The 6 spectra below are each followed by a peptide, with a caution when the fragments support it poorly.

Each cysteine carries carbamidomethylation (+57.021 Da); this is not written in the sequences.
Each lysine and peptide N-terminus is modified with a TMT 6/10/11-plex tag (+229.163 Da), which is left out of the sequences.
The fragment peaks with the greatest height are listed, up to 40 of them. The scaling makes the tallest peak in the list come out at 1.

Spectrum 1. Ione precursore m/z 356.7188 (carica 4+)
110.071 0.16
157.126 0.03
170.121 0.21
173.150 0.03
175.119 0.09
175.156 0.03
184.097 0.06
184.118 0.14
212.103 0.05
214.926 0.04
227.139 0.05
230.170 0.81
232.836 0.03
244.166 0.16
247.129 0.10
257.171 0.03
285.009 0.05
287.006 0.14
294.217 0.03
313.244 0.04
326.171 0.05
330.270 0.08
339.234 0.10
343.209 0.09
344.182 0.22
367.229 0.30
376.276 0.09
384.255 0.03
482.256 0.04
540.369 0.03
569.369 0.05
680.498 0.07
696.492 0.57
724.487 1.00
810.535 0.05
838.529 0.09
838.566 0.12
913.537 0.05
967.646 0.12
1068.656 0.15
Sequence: unidentified

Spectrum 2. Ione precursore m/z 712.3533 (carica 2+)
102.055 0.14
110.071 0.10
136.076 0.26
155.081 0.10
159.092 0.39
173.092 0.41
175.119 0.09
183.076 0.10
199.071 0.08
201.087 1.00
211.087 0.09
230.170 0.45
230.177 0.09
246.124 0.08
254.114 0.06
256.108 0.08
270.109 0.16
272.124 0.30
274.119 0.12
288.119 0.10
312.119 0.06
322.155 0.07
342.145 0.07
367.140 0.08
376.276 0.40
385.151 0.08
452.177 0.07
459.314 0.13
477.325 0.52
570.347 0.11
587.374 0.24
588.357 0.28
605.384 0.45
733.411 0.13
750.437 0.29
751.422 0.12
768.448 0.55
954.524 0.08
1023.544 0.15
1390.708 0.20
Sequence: unassigned

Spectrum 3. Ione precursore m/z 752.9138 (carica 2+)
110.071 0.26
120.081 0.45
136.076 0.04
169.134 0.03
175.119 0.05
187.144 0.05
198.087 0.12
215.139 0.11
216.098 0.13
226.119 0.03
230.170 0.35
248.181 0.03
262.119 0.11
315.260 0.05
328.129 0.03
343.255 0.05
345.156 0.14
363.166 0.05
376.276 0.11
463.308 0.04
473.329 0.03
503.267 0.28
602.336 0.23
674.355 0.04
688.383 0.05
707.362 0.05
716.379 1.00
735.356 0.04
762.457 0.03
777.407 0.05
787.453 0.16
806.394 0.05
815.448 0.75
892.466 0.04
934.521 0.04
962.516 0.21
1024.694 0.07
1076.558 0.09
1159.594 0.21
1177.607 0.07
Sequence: not identified

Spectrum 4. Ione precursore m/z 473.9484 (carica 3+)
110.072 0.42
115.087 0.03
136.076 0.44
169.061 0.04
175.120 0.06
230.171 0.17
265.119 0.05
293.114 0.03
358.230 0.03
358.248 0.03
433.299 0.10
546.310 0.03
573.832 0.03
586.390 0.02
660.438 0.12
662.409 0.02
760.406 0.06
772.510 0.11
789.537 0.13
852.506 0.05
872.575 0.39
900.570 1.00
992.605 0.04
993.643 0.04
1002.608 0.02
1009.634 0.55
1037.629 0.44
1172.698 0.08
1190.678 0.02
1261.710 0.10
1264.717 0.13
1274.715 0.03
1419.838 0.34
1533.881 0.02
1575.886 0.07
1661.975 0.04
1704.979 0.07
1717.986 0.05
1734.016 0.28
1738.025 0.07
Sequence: QSTVDQKR
Match confidence: 0.50
Other candidates: -
Interpreted peaks:
175.120: y1
230.171: intact tag
358.230: b1
546.310: b3
660.438: y3
760.406: b5
1419.838: prec

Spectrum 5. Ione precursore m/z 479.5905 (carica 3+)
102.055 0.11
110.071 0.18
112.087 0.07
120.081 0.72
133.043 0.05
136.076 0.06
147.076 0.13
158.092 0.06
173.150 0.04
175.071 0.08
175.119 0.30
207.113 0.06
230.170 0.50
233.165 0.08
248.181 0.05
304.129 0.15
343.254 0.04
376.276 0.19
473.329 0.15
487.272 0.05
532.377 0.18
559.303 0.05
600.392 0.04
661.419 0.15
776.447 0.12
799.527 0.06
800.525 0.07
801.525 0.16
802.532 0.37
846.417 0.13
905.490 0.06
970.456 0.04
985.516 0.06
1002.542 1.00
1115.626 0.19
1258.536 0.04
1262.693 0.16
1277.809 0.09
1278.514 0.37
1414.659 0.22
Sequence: not identified

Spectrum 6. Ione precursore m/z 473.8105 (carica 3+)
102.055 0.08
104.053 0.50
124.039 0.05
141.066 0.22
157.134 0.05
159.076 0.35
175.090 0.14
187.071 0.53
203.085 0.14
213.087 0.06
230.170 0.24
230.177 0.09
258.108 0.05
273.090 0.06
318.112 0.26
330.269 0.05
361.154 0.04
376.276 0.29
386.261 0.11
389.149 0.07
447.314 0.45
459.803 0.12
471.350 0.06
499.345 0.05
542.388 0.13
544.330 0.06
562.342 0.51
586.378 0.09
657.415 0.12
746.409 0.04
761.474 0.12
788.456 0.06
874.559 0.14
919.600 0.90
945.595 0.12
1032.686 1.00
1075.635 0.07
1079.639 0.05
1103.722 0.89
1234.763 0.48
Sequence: no peptide assigned

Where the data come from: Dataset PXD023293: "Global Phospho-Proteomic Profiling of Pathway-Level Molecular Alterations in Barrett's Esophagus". The sample originates from Homo sapiens. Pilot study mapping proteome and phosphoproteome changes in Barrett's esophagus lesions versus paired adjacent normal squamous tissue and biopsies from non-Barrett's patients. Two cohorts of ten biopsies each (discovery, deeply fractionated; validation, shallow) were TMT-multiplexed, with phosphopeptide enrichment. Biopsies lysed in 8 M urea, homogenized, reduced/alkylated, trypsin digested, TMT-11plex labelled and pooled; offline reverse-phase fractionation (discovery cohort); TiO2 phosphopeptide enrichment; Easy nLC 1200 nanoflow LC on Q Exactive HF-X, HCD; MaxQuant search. The sample was digested using trypsin. The spectra were recorded on Q Exactive HF-X. Processing: isotope clusters collapsed and converted to charge 1; other peaks left as measured.